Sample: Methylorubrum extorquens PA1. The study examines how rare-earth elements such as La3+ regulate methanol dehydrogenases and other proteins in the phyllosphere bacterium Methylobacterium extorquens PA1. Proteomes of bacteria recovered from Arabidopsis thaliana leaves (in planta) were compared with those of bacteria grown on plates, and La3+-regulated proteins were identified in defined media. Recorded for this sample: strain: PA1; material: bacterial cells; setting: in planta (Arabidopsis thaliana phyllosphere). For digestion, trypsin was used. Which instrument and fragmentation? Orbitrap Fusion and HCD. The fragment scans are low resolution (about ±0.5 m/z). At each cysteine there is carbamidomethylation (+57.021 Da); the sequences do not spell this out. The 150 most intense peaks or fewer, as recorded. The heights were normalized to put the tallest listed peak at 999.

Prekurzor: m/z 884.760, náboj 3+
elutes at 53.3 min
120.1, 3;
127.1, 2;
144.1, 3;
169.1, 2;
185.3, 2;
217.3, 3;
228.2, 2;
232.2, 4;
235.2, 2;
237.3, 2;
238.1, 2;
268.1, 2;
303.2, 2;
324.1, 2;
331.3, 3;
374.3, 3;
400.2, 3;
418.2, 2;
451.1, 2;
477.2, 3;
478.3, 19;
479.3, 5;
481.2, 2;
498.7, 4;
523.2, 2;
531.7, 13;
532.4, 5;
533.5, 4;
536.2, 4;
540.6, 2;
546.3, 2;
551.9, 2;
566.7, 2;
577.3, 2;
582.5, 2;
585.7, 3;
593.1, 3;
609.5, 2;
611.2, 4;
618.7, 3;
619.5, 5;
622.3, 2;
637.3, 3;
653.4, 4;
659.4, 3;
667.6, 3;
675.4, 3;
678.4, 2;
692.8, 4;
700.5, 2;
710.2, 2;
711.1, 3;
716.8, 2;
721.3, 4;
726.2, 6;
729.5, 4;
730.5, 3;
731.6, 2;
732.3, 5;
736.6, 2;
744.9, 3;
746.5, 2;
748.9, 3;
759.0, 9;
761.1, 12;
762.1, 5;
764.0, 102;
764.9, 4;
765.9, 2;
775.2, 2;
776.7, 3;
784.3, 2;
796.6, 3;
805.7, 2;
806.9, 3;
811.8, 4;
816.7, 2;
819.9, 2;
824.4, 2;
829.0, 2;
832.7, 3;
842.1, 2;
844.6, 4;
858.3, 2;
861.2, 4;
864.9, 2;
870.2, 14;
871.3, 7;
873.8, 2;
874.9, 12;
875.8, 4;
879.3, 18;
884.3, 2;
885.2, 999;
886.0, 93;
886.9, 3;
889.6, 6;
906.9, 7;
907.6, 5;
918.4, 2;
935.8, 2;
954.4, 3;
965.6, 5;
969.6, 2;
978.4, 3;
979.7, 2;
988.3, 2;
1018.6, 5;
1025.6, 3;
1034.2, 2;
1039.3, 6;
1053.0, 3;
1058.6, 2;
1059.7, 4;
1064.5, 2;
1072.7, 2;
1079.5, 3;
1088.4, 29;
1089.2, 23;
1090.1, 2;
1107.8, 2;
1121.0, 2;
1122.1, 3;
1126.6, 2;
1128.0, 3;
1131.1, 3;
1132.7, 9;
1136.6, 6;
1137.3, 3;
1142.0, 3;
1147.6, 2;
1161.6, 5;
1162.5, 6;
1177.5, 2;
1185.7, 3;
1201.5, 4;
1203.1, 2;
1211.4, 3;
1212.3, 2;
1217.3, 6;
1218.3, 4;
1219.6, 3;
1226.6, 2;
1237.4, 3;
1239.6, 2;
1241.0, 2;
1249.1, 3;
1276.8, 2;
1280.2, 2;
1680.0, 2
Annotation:
120.1,imm F
232.2,y2
235.2,b2
331.3,y3
478.3,y4
479.3,y4 isotope
531.7,y9++
761.1,y14++
764.0,y21+++
861.2,y16++
1018.6,y19++
1088.4,b20++
1132.7,b10
Putative peptide: SFEPREEGAEAQSGDRVTIDFVGR
Confidence: almost certain, 99%
Also possible: -
Modified residues: none
Matched intensity: 12%
Bonds covered: 9 of 23
Measured neutral mass: 2651.258 Da